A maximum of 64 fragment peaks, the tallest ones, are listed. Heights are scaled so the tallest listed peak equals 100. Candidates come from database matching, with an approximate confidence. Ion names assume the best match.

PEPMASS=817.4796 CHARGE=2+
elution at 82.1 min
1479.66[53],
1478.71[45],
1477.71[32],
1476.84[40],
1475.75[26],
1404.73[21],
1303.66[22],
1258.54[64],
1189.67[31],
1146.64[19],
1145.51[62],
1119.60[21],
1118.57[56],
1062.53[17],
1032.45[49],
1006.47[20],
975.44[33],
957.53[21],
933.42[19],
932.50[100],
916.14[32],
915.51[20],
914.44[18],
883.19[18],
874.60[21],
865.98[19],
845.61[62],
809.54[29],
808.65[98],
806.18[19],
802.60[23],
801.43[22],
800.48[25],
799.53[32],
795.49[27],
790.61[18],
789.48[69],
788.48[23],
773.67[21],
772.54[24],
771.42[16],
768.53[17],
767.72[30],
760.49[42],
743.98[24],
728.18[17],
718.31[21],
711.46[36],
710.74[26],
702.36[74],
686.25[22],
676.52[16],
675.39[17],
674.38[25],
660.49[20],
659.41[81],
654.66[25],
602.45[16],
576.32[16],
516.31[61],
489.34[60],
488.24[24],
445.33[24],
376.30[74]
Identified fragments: 376.30 [y1], 489.34 [y2], 602.45 [y3], 659.41 [y4], 845.61 [y5], 932.50 [y6], 1118.57 [y7], 1189.67 [y8], 1303.66 [y9], 445.33 [b2], 516.31 [b3], 702.36 [b4], 789.48 [b5], 975.44 [b6], 1032.45 [b7], 1145.51 [b8], 1258.54 [b9], 915.51 [y6-NH3], 771.42 [b5-H2O], 957.53 [b6-H2O], 488.24 [a3], 674.38 [a4], 808.65 [parent-H2O++], 660.49 [y4 iso1], 790.61 [b5 iso1], 933.42 [y6 iso1], 1119.60 [y7 iso1], 1146.64 [b8 iso1]
Putative IDs:
- [+229.1629]-TNAWSWGILK[+229.1629] | 99%
Modified residues: a TMT 6/10/11-plex tag on the N-terminus and a TMT 6/10/11-plex tag on K10
Calculated mass: 1632.9394 Da
Share of listed intensity explained: 58%
Backbone bonds with an ion: 9 of 9
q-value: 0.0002
Taxon: Mus musculus
Residues whose order the peaks leave open: none

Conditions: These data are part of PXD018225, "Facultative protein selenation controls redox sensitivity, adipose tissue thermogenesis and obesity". Species: Mus musculus. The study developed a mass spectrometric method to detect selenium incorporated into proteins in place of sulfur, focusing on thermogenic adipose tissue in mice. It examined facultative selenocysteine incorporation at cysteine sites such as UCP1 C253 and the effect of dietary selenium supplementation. Protein digestion was performed with trypsin. Fragmentation: CID; instrument: LTQ Orbitrap Velos. Fragment m/z values are accurate only to about 0.5.